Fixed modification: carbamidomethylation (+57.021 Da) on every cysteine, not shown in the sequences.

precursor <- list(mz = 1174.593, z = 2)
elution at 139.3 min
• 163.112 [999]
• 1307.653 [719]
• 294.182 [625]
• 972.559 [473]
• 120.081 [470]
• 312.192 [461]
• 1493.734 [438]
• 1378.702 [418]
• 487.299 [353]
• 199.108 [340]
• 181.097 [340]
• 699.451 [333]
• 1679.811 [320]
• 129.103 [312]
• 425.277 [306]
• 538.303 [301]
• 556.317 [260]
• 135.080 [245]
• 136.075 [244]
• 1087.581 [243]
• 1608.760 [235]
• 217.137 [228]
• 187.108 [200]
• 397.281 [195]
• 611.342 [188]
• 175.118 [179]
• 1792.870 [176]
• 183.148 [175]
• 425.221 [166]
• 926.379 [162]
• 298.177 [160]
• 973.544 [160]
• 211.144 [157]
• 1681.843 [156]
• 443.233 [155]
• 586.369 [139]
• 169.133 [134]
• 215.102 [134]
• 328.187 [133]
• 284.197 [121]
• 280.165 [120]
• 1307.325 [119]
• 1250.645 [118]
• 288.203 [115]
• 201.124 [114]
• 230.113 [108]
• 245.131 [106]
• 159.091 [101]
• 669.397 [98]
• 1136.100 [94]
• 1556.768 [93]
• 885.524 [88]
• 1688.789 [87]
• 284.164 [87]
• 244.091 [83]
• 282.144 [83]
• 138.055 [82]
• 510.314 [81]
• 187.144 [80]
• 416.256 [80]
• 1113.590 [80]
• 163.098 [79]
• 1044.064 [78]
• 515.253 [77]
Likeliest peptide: MLPTIIADN[+0.9840]AGYDSADLVAQLR
Conf.: almost certain, 99%
PTMs: deamidation on N9 | Monoisotopic mass: 2347.1730 Da | From protein: T-complex protein 1 subunit beta (CCT2, P78371) | Protein's organism: Homo sapiens | Order not fixed by the main ion series: M1-L2, P3-T4, A15-D16
Peak labels: 175.118 [y1], 288.203 [y2], 416.256 [y3], 487.299 [y4], 586.369 [y5], 699.451 [y6], 885.524 [y8], 972.559 [y9], 1087.581 [y10], 1250.645 [y11], 1307.653 [y12], 1378.702 [y13], 1493.734 [y14], 1608.760 [y15], 1679.811 [y16], 1792.870 [y17], 245.131 [b2], 443.233 [b4], 556.317 [b5], 669.397 [b6], 425.221 [b4-H2O], 538.303 [b5-H2O], 217.137 [a2], 181.097 [int. PT-H2O], 183.148 [int. LP-CO], 199.108 [int. PT], 211.144 [int. LP], 244.091 [int. N[+0.9840]AG], 284.197 [int. LVA], 294.182 [int. LPT-H2O], 312.192 [int. LPT], 328.187 [int. DLV], 425.277 [int. LPTI], 611.342 [int. PTIIAD], 136.075 [imm Y]

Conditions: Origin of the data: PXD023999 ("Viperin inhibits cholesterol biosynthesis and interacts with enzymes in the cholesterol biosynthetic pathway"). Biological source: Homo sapiens. The sample: strain: HEK293T; material: cells; genotype: 3x-FLAG-viperin overexpression; treatment: anti-FLAG pull-down; extract: anti-FLAG immunoprecipitation. The protease here was trypsin. For these measurements the instrument was Orbitrap Fusion and fragmentation was done by HCD.